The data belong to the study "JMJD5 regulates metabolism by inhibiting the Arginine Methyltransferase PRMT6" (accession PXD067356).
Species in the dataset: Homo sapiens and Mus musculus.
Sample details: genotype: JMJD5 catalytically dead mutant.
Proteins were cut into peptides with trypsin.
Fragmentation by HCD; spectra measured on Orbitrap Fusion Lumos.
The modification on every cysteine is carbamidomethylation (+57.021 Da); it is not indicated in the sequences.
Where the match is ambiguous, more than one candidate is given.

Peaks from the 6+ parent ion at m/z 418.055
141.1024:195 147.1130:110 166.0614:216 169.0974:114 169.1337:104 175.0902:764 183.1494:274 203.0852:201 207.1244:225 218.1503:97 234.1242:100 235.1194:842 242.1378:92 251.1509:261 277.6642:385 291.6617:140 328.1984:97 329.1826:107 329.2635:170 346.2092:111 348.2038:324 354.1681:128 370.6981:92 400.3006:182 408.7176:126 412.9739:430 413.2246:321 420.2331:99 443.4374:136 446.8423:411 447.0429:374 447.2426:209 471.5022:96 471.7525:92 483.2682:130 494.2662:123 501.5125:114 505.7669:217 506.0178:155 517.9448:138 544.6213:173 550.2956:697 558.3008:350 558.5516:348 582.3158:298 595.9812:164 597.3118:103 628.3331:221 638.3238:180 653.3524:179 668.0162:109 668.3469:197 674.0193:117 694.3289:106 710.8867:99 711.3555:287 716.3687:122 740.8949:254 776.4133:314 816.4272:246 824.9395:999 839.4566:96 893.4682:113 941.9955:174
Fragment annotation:
147.1130	y1
218.1503	y2
346.2092	y3
483.2682	y4
242.1378	y4^2
597.3118	y5
711.3555	y6
776.4133	y14^2
517.9448	y14^3
824.9395	y15^2
550.2956	y15^3
893.4682	y16^2
595.9812	y16^3
941.9955	y17^2
628.3331	y17^3
674.0193	y18^3
203.0852	b2
740.8949	b14^2
494.2662	b14^3
328.1984	y3-H2O
329.1826	y3-NH3
694.3289	y6-NH3
816.4272	y15-NH3^2
175.0902	a2
348.2038	int(PLH)
413.2246	int(MAPL)
582.3158	int(PLHPH)
Interpretation: AMAPLHPHPAGMRINVVNNHQAK
ID confidence: 99%
Molecular formula: C108H175N37O28S2; Monoisotopic mass: 2502.2849 Da; Bonds covered: 13 of 22; Taxon: Homo sapiens; Measured neutral mass: 2502.286 Da; Residues whose order the peaks leave open: A1-M2, A3-L5, A10-I14, N15-V17